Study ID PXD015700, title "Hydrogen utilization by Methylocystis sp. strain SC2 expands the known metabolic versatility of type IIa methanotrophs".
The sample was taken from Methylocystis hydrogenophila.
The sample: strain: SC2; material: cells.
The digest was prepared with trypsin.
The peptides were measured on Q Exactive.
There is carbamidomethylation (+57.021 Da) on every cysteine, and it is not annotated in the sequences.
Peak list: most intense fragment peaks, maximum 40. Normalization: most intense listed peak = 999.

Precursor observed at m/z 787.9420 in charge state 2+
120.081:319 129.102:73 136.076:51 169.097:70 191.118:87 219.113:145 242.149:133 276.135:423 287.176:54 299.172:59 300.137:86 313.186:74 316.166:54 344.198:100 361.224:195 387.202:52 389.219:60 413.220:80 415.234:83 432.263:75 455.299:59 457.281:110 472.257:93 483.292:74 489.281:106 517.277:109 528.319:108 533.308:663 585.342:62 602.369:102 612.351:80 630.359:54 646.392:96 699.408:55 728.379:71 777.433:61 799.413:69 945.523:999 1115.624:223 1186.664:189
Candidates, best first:
  FAGLAGLPAMLPAFAK: high
Monoisotopic mass: 1573.8691 Da; Precursor error: +0.2 ppm; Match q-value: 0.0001; Neutral mass: 1573.869 Da; Residues whose order the peaks leave open: F1-A2, P8-A9, P12-K16
Fragment annotation:
| m/z | ion |
|---|---|
| 533.31 | y_5+ |
| 646.39 | y_6+ |
| 777.43 | y_7+ |
| 945.52 | y_9+ |
| 1115.62 | y_11+ |
| 1186.66 | y_12+ |
| 219.11 | b_2+ |
| 276.14 | b_3+ |
| 389.22 | b_4+ |
| 517.28 | b_6+ |
| 630.36 | b_7+ |
| 129.10 | y_1-H2O+ |
| 612.35 | b_7-H2O+ |
| 191.12 | a_2+ |
| 361.22 | a_4+ |
| 489.28 | a_6+ |
| 602.37 | a_7+ |
| 169.10 | internal PA |
| 242.15 | internal AGL |
| 299.17 | internal GLAG |
| 300.14 | internal PAM |
| 313.19 | internal AGLA |
| 316.17 | internal PAF |
| 387.20 | internal PAFA |
| 413.22 | internal LPAM |
| 120.08 | F immonium |